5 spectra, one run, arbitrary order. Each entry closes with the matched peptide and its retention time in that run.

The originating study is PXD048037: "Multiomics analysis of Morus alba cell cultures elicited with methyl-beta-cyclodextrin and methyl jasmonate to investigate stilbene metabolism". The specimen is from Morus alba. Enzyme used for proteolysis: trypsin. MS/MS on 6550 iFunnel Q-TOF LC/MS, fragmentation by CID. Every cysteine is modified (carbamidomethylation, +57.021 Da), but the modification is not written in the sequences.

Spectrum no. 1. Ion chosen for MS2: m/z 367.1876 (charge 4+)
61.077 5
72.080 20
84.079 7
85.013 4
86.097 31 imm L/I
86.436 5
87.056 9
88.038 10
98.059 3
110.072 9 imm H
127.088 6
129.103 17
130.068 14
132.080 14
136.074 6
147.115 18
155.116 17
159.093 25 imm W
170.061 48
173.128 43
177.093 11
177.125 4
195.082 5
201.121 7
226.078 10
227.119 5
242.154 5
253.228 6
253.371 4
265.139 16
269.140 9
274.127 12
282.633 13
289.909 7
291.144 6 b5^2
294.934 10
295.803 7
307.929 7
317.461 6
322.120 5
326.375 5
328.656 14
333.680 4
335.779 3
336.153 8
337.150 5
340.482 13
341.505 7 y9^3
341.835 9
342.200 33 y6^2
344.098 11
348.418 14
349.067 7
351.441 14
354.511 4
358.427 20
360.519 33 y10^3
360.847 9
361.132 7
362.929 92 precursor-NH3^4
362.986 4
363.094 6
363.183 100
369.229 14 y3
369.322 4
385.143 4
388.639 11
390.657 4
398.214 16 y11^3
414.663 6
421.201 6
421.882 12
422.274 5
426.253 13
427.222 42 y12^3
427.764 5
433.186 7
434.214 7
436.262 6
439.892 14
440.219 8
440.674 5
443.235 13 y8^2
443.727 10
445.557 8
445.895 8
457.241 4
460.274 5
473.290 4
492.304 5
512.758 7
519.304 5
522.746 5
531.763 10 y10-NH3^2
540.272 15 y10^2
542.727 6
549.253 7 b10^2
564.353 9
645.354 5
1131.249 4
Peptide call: WSIGHSDGTRPPR 0.95
Eluted at 28.4 min

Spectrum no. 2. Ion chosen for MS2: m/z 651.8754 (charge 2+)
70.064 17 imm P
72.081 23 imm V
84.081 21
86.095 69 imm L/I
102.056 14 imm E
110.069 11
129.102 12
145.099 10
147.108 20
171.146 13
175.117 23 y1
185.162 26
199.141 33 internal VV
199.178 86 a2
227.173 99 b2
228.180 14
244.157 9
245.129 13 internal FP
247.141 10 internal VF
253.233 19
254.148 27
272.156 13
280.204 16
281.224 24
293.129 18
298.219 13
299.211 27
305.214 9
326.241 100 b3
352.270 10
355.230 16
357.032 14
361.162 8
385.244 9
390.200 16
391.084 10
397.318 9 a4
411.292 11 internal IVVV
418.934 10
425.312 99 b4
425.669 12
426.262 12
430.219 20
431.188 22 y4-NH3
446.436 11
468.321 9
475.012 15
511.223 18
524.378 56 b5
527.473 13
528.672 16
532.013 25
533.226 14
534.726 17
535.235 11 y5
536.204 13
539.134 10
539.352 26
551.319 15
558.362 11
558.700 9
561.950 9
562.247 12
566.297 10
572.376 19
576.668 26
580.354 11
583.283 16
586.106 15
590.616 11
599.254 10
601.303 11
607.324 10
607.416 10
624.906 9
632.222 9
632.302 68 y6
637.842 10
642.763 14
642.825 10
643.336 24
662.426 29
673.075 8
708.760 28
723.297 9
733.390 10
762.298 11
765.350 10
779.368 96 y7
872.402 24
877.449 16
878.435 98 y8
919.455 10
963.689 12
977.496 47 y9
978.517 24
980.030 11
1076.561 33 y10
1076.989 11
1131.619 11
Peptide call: LIVVVFPSSGER 0.99
Eluted at 74.2 min

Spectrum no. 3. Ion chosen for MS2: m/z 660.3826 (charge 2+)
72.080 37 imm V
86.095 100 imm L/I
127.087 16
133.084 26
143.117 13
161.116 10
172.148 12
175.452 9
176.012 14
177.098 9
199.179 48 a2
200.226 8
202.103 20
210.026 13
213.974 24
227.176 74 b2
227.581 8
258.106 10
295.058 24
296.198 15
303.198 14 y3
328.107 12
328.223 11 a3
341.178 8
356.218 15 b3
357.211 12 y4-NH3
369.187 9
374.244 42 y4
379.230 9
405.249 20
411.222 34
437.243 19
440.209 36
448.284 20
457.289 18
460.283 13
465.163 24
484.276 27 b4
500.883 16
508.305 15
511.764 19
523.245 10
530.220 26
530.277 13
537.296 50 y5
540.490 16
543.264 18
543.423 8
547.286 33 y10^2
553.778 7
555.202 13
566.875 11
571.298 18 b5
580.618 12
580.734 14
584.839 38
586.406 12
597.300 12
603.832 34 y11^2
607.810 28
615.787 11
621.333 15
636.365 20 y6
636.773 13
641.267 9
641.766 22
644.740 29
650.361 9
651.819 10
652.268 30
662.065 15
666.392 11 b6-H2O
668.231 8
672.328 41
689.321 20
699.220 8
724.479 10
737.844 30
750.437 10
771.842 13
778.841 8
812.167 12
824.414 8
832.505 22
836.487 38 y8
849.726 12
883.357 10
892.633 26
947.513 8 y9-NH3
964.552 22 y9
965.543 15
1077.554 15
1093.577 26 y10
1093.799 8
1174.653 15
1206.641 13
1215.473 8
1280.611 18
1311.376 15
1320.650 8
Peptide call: ILEQSLVYAGVK 0.99
Eluted at 60.7 min

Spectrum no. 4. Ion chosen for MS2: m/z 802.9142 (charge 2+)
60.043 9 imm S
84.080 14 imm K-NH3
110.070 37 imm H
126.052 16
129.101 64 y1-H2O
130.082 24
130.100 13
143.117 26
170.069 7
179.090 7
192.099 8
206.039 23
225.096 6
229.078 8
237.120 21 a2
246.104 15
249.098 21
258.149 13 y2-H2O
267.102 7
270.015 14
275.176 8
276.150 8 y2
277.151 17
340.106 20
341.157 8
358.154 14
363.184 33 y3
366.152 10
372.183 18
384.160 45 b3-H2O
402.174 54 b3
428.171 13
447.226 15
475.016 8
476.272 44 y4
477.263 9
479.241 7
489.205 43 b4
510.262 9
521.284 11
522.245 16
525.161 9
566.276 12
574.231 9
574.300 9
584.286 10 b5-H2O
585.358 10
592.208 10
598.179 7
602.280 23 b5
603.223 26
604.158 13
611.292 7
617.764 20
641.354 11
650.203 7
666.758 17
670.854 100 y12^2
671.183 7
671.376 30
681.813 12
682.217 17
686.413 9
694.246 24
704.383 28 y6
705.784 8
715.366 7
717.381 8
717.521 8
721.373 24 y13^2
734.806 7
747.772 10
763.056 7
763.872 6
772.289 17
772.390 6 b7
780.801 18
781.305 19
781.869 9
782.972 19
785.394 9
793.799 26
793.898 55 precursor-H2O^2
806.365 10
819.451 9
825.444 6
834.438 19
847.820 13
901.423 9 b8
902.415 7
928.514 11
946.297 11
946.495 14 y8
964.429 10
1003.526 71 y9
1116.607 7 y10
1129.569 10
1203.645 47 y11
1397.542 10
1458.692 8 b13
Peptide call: YTHSLGLELDLSEK 0.99
Eluted at 64.2 min

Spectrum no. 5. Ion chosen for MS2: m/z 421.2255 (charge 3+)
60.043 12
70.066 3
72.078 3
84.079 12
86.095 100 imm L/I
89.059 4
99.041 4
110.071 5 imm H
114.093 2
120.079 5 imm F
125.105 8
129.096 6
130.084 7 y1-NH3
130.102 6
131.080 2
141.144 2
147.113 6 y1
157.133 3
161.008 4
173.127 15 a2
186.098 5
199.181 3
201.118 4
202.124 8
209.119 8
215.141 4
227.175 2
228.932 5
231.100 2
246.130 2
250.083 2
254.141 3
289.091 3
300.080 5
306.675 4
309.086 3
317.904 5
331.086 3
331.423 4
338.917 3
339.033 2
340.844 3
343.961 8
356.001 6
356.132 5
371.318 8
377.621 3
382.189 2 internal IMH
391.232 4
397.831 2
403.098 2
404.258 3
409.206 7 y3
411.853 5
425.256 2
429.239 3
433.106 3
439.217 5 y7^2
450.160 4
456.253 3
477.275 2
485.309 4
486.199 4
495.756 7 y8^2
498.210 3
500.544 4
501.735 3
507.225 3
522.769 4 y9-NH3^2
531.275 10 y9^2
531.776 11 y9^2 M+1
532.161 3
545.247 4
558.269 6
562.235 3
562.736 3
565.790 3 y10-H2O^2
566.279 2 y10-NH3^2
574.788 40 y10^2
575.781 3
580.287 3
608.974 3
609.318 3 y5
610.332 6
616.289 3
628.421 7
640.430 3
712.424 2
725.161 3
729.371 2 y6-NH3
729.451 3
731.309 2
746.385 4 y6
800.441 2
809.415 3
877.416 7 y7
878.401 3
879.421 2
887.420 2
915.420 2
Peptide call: LSAIMHSIFDK 0.99
Eluted at 64.5 min